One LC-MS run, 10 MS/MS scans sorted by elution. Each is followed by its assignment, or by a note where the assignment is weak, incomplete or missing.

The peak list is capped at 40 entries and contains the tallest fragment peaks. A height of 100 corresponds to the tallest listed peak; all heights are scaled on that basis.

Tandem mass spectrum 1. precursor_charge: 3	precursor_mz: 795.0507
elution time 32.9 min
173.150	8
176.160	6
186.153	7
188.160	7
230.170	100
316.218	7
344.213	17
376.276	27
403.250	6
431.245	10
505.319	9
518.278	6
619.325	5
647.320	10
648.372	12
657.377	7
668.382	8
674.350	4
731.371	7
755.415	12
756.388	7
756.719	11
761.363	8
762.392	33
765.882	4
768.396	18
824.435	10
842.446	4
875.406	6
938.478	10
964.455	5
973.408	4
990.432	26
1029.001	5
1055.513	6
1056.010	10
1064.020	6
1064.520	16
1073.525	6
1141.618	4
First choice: [+229.1629]-NSSENNDK[+229.1629]NS[+79.9663]SYEK[+229.1629]
Reliability: very high, 98%
Next best: nothing close
Elemental formula: C87[13C]12H159N23[15N]3O39P; Precursor mass error: -0.3 ppm; Source protein: Nucleoporin NUP205, putative (PF3D7_1364200, A0A5K1K9A0)
Fragment assignments:
- cleaved tag, 230.170
- p-H3PO4 3+, 762.392
- y1, 376.276
- b7, 990.432
- b1, 344.213
- y7-H3PO4 2+, 648.372
- y4, 755.415
- y5-H3PO4, 824.435
- b4, 647.320
- b2, 431.245
- y6-H3PO4, 938.478
- y2, 505.319
- b5, 761.363
- y3, 668.382
- a1, 316.218
- b9 2+, 731.371
- a2, 403.250
- b6, 875.406
- b3, 518.278
- a4, 619.325
- b10-H3PO4 2+, 765.882
- b7-NH3, 973.408
- b8 2+, 674.350

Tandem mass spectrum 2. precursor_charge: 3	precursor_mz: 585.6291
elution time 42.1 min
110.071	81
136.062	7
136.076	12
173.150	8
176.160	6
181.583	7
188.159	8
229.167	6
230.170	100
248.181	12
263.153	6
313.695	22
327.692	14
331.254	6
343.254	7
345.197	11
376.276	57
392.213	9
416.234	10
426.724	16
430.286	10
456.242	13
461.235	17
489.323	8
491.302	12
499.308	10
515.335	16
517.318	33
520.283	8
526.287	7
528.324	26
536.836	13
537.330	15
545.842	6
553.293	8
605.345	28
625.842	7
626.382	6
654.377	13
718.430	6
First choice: [+229.1629]-ISSHES[+79.9663]SINDK[+229.1629]
Reliability: high, 90%
Next best: [+229.1629]-ISSHESS[+79.9663]INDK[+229.1629], very low, 5%
Elemental formula: C65[13C]8H122N17[15N]2O28P; Precursor mass error: +0.1 ppm; Source protein: ABC transporter I family member 1, putative (PF3D7_0319700, O97278)
Fragment assignments for the leading candidate:
- cleaved tag, 230.170
- imm. H, 110.071
- y1, 376.276
- b3, 517.318
- y3, 605.345
- b6-H3PO4 2+, 426.724
- b4 2+, 327.692
- b4, 654.377
- y2, 491.302
- b2, 430.286
- b3-H2O, 499.308
- b5 2+, 392.213
- a3, 489.323
- b1, 343.254
- a4, 626.382
- y4, 718.430

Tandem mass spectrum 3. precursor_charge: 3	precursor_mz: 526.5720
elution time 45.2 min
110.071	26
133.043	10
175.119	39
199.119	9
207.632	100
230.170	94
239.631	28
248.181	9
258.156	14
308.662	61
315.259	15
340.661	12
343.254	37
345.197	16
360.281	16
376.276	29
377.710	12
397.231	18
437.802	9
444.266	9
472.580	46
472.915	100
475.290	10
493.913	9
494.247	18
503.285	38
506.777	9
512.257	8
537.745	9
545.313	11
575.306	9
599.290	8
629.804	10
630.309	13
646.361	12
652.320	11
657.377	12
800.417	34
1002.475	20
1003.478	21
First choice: [+229.1629]-LC[+57.0215]LS[+79.9663]DSDM[+15.9949]RR
Reliability: high, 95%
Next best: nothing close
Elemental formula: C56[13C]4H106N18[15N]O24PS2; Precursor mass error: +0.0 ppm; Source protein: Uncharacterized protein (PF3D7_1307500, Q8IEP0)
Fragment assignments:
- y3-CH4SO 2+, 207.632
- cleaved tag, 230.170
- y5-CH4SO 2+, 308.662
- y1, 175.119
- b2, 503.285
- b1, 343.254
- b5-H3PO4, 800.417
- y3 2+, 239.631
- b7-H3PO4 isotope, 1003.478
- b7-H3PO4, 1002.475
- a1, 315.259
- y5 2+, 340.661
- imm. C(cam), 133.043
- a2, 475.290
- p-H3PO4 3+, 493.913

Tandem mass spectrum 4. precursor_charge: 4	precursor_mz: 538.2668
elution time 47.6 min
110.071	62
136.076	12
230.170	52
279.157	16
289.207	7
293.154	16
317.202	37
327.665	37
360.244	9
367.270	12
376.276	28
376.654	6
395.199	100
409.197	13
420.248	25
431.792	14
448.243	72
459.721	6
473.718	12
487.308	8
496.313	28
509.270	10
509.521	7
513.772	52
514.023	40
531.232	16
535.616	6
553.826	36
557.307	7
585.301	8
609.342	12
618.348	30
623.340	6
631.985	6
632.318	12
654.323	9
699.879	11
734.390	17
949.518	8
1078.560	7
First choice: [+229.1629]-SMHS[+79.9663]YEDEEK[+229.1629]K[+229.1629]
Reliability: very high, 99%
Next best: nothing close
Elemental formula: C81[13C]12H148N18[15N]3O32PS; Precursor mass error: +0.5 ppm; Source protein: Pre-mRNA-splicing regulator, putative (PF3D7_1230800, Q8I5B2)
Fragment assignments:
- b2, 448.243
- imm. H, 110.071
- p-H3PO4 4+, 513.772
- cleaved tag, 230.170
- p-H3PO4 4+ isotope, 514.023
- b1, 317.202
- b4-H3PO4 2+, 327.665
- y5 2+, 553.826
- y6 2+, 618.348
- y4 2+, 496.313
- y1, 376.276
- a2, 420.248
- y8-H3PO4 2+, 734.390
- b7-H3PO4 2+, 531.232
- b3 2+, 293.154
- y3 2+, 431.792
- b5-H3PO4 2+, 409.197
- y6-H2O 2+, 609.342
- b6-H3PO4 2+, 473.718
- imm. Y, 136.076
- y2 2+, 367.270
- y7 2+, 699.879
- b4-H3PO4, 654.323
- b3, 585.301
- y4-H2O 2+, 487.308
- a1, 289.207
- a3, 557.307
- b4 2+, 376.654

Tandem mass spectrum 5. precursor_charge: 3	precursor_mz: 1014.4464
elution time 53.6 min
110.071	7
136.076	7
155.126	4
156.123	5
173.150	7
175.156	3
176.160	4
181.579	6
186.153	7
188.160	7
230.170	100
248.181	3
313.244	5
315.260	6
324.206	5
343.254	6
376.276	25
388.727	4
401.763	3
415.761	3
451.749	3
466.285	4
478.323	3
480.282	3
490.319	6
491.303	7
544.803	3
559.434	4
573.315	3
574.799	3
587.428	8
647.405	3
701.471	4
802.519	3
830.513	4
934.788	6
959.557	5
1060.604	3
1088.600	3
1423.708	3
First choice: [+229.1629]-K[+229.1629]NEEEGYDDDTY[+79.9663]TS[+79.9663]ERDK[+229.1629]
Reliability: very low, 25%
Next best: [+229.1629]-K[+229.1629]NEEEGYDDDTYT[+79.9663]S[+79.9663]ERDK[+229.1629], very low, 15%; [+229.1629]-K[+229.1629]NEEEGYDDDTY[+79.9663]T[+79.9663]SERDK[+229.1629], very low, 15%; [+229.1629]-K[+229.1629]NEEEGYDDDT[+79.9663]Y[+79.9663]TSERDK[+229.1629], very low, 15%; something else, very low, 30%
Fragment assignments for the leading candidate:
- cleaved tag, 230.170
- y1, 376.276
- b1, 587.428
- y2, 491.303
- imm. Y, 136.076
- b4, 959.557
- y3 2+, 324.206
- b2, 701.471
- a1, 559.434
- y4 2+, 388.727
- b3, 830.513
- b5, 1088.600
- b3 2+, 415.761
- b5 2+, 544.803
- b8, 1423.708
- a3, 802.519
- a5, 1060.604
- b4 2+, 480.282
- y3, 647.405
- b6 2+, 573.315

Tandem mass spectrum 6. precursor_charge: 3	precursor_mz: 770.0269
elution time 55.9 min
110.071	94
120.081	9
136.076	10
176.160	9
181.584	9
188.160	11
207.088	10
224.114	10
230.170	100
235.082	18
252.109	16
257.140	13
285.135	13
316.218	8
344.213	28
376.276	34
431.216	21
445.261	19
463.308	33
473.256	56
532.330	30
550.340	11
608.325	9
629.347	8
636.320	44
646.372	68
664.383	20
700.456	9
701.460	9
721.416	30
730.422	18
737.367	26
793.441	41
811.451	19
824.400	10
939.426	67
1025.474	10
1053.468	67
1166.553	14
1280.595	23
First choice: [+229.1629]-NEYTSDNINHFNS[+79.9663]SK[+229.1629]
Reliability: high, 95%
Next best: nothing close
Elemental formula: C90[13C]8H149N24[15N]2O36P; Precursor mass error: +0.6 ppm; Source protein: Uncharacterized protein (PF3D7_1003000, Q8IK06)
Fragment assignments:
- cleaved tag, 230.170
- imm. H, 110.071
- y4-H3PO4, 646.372
- b7, 1053.468
- b6, 939.426
- b2, 473.256
- b3, 636.320
- y5-H3PO4, 793.441
- y1, 376.276
- y2, 463.308
- y3-H3PO4, 532.330
- b1, 344.213
- b4, 737.367
- b9, 1280.595
- a2, 445.261
- int(NH), 252.109
- b8, 1166.553
- int(HF-CO), 257.140
- int(HF), 285.135
- b5, 824.400
- imm. Y, 136.076
- int(NH-CO), 224.114
- a7, 1025.474
- a3, 608.325
- imm. F, 120.081
- a1, 316.218

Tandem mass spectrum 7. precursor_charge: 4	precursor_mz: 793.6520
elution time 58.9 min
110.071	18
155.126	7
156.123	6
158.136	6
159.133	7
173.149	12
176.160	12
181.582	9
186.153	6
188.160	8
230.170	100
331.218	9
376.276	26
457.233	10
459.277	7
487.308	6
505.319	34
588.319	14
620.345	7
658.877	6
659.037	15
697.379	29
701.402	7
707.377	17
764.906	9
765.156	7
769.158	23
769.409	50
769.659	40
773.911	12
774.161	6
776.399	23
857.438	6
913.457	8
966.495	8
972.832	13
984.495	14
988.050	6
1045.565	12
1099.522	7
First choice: [+229.1629]-TQELK[+229.1629]EEGK[+229.1629]EDDAHS[+79.9663]SDEK[+229.1629]
Reliability: high, 95%
Next best: nothing close
Elemental formula: C119[13C]16H220N29[15N]4O51P; Precursor mass error: -0.1 ppm; Source protein: Protein transport protein SEC7, putative (PF3D7_1442900, Q8IL42)
Fragment assignments:
- cleaved tag, 230.170
- p-H3PO4 4+ isotope, 769.409
- p-H3PO4 4+ 2nd isotope, 769.659
- y2, 505.319
- b12 3+, 697.379
- y1, 376.276
- y5-H3PO4, 776.399
- p-H3PO4 4+, 769.158
- imm. H, 110.071
- y4, 707.377
- b11 3+, 659.037
- b3, 588.319
- y7-H3PO4, 984.495
- b12 2+, 1045.565
- y6-H3PO4 2+, 457.233
- b1, 331.218
- y6-H3PO4, 913.457
- y8-H3PO4, 1099.522
- b2, 459.277
- y3, 620.345
- b4, 701.402
- y2-H2O, 487.308
- b7 2+, 658.877
- b11 2+, 988.050

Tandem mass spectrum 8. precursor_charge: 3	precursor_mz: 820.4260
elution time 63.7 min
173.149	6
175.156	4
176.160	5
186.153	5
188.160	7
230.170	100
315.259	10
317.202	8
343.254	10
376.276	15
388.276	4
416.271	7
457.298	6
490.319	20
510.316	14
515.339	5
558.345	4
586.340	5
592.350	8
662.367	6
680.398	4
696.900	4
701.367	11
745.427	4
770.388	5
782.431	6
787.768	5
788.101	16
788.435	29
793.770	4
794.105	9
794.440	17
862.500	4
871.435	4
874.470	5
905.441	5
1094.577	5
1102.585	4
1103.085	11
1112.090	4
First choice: [+229.1629]-INEDS[+79.9663]TVGVTDK[+229.1629]GDNK[+229.1629]
Reliability: moderate, 80%
Next best: [+229.1629]-INEDST[+79.9663]VGVTDK[+229.1629]GDNK[+229.1629], very low, 10%; [+229.1629]-INEDSTVGVT[+79.9663]DK[+229.1629]GDNK[+229.1629], very low, 5%
Source protein: SNF2 helicase, putative (PF3D7_0624600, C6KT82)
Fragment assignments for the leading candidate:
- cleaved tag, 230.170
- y2, 490.319
- y1, 376.276
- y5 2+, 510.316
- b4, 701.367
- b1, 343.254
- a1, 315.259
- b2, 457.298
- y4, 662.367
- p-H3PO4 3+, 787.768
- b3, 586.340
- b5-H3PO4, 770.388
- b6-H3PO4, 871.435
- a3, 558.345

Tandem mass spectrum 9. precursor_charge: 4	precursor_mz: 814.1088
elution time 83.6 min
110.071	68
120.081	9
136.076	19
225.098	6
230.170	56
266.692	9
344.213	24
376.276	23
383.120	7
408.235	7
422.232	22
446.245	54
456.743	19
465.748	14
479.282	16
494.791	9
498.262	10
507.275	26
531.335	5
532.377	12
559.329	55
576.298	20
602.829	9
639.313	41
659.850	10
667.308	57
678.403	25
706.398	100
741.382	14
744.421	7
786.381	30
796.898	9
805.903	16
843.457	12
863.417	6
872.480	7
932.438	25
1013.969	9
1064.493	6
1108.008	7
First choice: [+229.1629]-TDLFHS[+79.9663]TYSS[+79.9663]DEYNSEVQNDRK[+229.1629]
Reliability: very low, 20%
Next best: [+229.1629]-TDLFHST[+79.9663]YSS[+79.9663]DEYNSEVQNDRK[+229.1629], very low, 20%; [+229.1629]-TDLFHS[+79.9663]TYS[+79.9663]SDEYNSEVQNDRK[+229.1629], very low, 15%; [+229.1629]-TDLFHST[+79.9663]YS[+79.9663]SDEYNSEVQNDRK[+229.1629], very low, 10%; something else, very low, 35%
Fragment assignments for the leading candidate:
- b4, 706.398
- imm. H, 110.071
- cleaved tag, 230.170
- b3, 559.329
- b2, 446.245
- a4, 678.403
- y1, 376.276
- b5 2+, 422.232
- imm. Y, 136.076
- b6-H3PO4 2+, 456.743
- y11 2+, 805.903
- y10 2+, 741.382
- b5, 843.457
- y2, 532.377
- y9 2+, 659.850
- y11-H2O 2+, 796.898
- y2 2+, 266.692
- imm. F, 120.081
- y6 2+, 494.791
- y8 2+, 602.829
- y4-NH3, 744.421
- y5-NH3, 872.480
- y12 2+, 863.417
- a3, 531.335

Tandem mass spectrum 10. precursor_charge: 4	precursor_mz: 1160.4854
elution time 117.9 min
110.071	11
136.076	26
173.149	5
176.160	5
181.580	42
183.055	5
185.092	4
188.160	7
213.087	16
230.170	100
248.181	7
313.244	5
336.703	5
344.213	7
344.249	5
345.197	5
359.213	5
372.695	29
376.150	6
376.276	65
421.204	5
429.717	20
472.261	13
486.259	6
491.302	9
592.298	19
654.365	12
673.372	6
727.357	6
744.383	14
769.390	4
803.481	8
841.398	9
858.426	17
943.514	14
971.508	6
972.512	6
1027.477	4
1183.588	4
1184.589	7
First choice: [+229.1629]-RNEDNIPDYYDNYS[+79.9663]EFS[+79.9663]MERVNLNEDEEDYDK[+229.1629]
Reliability: very low, 15%
Next best: [+229.1629]-RNEDNIPDYY[+79.9663]DNYS[+79.9663]EFSMERVNLNEDEEDYDK[+229.1629], very low, 15%; [+229.1629]-RNEDNIPDYY[+79.9663]DNYSEFS[+79.9663]MERVNLNEDEEDYDK[+229.1629], very low, 10%; [+229.1629]-RNEDNIPDY[+79.9663]YDNYS[+79.9663]EFSMERVNLNEDEEDYDK[+229.1629], very low, 10%; something else, low, 50%
Fragment assignments for the leading candidate:
- cleaved tag, 230.170
- y1, 376.276
- b4 2+, 372.695
- imm. Y, 136.076
- b5 2+, 429.717
- b8 2+, 592.298
- b5, 858.426
- int(PD), 213.087
- b4, 744.383
- a6, 943.514
- y3, 654.365
- b5-NH3, 841.398
- y2, 491.302
- b6 isotope, 972.512
- int(PDY), 376.150
- b6 2+, 486.259
- b6, 971.508
- b4-NH3, 727.357
- b5-NH3 2+, 421.204
- int(PD-CO), 185.092
- y6, 1027.477
- b8, 1183.588
- y4, 769.390

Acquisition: Organism of origin: Plasmodium falciparum 3D7. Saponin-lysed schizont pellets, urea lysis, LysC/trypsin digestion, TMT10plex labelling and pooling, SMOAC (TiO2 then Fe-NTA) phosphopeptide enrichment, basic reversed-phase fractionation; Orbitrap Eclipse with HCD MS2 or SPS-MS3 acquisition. The protease used was trypsin. Tandem mass spectra were obtained on Orbitrap Eclipse by means of HCD fragmentation.